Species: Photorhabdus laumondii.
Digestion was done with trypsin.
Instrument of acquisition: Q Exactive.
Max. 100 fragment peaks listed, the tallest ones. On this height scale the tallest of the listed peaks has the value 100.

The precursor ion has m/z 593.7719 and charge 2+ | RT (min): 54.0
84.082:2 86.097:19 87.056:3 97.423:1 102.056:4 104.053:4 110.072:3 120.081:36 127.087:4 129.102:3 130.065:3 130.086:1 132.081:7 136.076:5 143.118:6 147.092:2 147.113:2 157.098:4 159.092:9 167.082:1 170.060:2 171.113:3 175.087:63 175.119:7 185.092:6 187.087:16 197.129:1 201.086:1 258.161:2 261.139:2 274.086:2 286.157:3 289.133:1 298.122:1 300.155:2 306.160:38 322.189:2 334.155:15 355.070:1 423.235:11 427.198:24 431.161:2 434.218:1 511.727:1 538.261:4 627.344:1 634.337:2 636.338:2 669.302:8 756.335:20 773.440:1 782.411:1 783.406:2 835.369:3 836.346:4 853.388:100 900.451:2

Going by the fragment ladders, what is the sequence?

Precursor m/z 593.7719, charge 2+, neutral mass 1185.529 Da.

Stepping through the y ions from the C-terminus, beginning from water plus a proton (19.018):
y1 175.119: +156.101 = R
y2 322.189: +147.070 = F
y3 423.235: +101.046 = T
y4 538.261: +115.026 = D
y5 669.302: +131.041 = M
y6 756.335: +87.033 = S
y7 853.388: +97.053 = P
Gap between the last y ion and the whole peptide (MH+): 333.15 = tentatively F + W, order unknown

Together the steps give [333.15]PSMDTFR, with each open stretch written as its mass.

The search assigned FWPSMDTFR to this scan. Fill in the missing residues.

FW weighs 333.148, for the gap of 333.15.
Its calculated mass is 1185.528 Da, and the precursor gives 1185.529.

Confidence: 99%
Fragment ions:
mz,ion
853.388,y7
306.160,a2
120.081,Imm-F
427.198,y7^2
756.335,y6
334.155,b2
423.235,y3
159.092,Imm-W
669.302,y5
175.119,y1
185.092,int PS
538.261,y4
157.098,int PS-CO
104.053,Imm-M
835.369,y7-H2O
431.161,int PSMD
322.189,y2
167.082,int PS-H2O
511.727,y8-NH3^2